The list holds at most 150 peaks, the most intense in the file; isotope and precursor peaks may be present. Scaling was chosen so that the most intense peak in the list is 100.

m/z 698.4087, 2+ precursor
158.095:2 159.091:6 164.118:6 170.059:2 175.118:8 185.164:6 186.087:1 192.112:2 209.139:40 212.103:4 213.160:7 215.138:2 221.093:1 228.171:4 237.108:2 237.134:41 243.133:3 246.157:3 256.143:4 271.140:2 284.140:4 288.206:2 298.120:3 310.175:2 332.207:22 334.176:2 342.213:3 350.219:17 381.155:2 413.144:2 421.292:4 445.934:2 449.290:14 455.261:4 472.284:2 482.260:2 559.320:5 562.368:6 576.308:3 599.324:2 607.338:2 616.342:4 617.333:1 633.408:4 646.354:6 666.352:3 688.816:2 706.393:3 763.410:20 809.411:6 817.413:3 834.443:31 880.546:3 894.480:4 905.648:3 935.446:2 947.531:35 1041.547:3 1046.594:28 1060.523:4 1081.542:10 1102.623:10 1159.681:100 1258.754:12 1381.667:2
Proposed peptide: HVLVLAGFSPSLR - 99%
Modified residues: none | Chemical formula: C65H106N18O16 | Calculated mass: 1394.8034 Da | Cleavages seen: 11 of 12 | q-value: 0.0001 | Order not fixed by the main ion series: P10-S11
Ion assignments: 175.118 y1; 288.206 y2; 472.284 y4; 559.320 y5; 706.393 y6; 763.410 y7; 834.443 y8; 947.531 y9; 1046.594 y10; 1159.681 y11; 1258.754 y12; 237.134 b2; 350.219 b3; 449.290 b4; 562.368 b5; 633.408 b6; 158.095 y1-NH3; 455.261 y4-NH3; 817.413 y8-NH3; 332.207 b3-H2O; 209.139 a2; 421.292 a4; 185.164 internal-VL-CO; 213.160 internal-VL

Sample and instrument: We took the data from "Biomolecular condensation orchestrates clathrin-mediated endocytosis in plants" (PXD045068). The sample was sourced from Arabidopsis thaliana. Recorded for this sample: strain: PSB-D; material: cell suspension culture. The peptides result from digestion with trypsin. Instrument = Q Exactive.